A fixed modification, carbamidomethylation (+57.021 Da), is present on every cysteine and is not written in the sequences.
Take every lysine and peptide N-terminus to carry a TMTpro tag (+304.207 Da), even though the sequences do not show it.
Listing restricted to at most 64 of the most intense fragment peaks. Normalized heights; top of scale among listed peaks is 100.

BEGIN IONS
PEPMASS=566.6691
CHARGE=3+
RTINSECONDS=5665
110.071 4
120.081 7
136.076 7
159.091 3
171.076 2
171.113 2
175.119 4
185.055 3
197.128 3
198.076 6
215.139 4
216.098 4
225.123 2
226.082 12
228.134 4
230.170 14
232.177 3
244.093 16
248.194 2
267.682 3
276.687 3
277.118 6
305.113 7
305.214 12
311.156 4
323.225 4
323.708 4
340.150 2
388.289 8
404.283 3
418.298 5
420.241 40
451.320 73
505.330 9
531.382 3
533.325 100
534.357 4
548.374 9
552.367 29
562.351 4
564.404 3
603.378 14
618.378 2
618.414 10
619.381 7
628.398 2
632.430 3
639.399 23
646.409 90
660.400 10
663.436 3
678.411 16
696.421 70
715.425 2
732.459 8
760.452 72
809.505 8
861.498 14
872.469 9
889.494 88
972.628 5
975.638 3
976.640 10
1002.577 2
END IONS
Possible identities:
1) DLLNELGSTK, 0.99
Modified residues: only the fixed ones
Chemical formula: C62[13C]14H130N14[15N]4O24
Precursor mass error: -0.1 ppm
Cleavages seen: 9 of 9
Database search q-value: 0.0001
From protein: WD repeat-containing protein 11 (Wdr11, Q8K1X1)
Organism: Mus musculus
Explained peaks: 171.113 int(LG) | 216.098 int(NE-CO) | 226.082 int(NE-H2O) | 228.134 int(LN) | 244.093 int(NE) | 267.682 y2-H2O++ | 276.687 y2++ | 305.214 whole tag | 420.241 b1 | 451.320 y1 | 505.330 a2 | 533.325 b2 | 534.357 y2-H2O | 552.367 y2 | 618.414 a3 | 628.398 b3-H2O | 639.399 y3 | 646.409 b3 | 678.411 y4-H2O | 696.421 y4 | 732.459 a4 | 760.452 b4 | 809.505 y5 | 861.498 a5 | 872.469 b5-NH3 | 889.494 b5 | 1002.577 b6

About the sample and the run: Organism(s): Mus musculus. Experimental condition: material: chondrocytes; extract: total protein (unenriched); fraction: 07. Protein digestion was performed with trypsin. Tandem mass spectra were obtained on Orbitrap Fusion Lumos.